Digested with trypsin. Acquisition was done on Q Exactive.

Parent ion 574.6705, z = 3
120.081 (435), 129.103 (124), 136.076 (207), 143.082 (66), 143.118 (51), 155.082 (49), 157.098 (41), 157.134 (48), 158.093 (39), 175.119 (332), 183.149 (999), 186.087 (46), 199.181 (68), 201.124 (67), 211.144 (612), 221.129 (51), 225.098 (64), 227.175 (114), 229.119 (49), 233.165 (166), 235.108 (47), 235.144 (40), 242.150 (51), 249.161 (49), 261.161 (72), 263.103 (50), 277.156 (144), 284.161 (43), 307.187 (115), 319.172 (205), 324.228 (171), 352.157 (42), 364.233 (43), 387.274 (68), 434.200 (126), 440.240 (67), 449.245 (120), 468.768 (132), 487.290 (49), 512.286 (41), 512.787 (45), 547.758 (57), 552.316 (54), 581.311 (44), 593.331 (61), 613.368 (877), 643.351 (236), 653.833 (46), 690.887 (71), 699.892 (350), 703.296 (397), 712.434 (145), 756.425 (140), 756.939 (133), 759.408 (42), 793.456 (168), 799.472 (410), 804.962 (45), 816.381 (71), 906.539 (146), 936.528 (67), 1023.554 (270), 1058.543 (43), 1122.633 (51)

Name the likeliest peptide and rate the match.
LPILYVSHSVPEVLR
Reliability: 0.99

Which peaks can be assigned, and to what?
- 175.119: y1+
- 387.274: y3+
- 613.368: y5+
- 307.187: y5++
- 712.434: y6+
- 799.472: y7+
- 936.528: y8+
- 468.768: y8++
- 1023.554: y9+
- 512.286: y9++
- 1122.633: y10+
- 643.351: y11++
- 699.892: y12++
- 756.425: y13++
- 804.962: y14++
- 211.144: b2+
- 324.228: b3+
- 158.093: y1-NH3+
- 690.887: y12-H2O++
- 183.149: a2+
- 199.181: int. IL-CO
- 201.124: int. EV-CO
- 225.098: int. SH
- 227.175: int. IL
- 229.119: int. EV
- 249.161: int. LY-CO
- 277.156: int. LY
- 284.161: int. SVP
- 487.290: int. PILY
- 136.076: imm. Y
- 512.787: y9++ isotope

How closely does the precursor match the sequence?
Theory gives m/z 574.6698; the error is then +1.2 ppm.

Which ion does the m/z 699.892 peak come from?
The annotation at m/z 699.892 is y12++, which stands for the last 12 residues (LYVSHSVPEVLR), charge 2+.

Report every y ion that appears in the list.
y1, y3, y5, y6, y7, y8, y9, y10, y11, y12, y13 and y14.

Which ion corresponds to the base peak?
The peak at m/z 183.149 is the ion a2+, which here means the first 2 residues (LP), charge 1+, minus CO.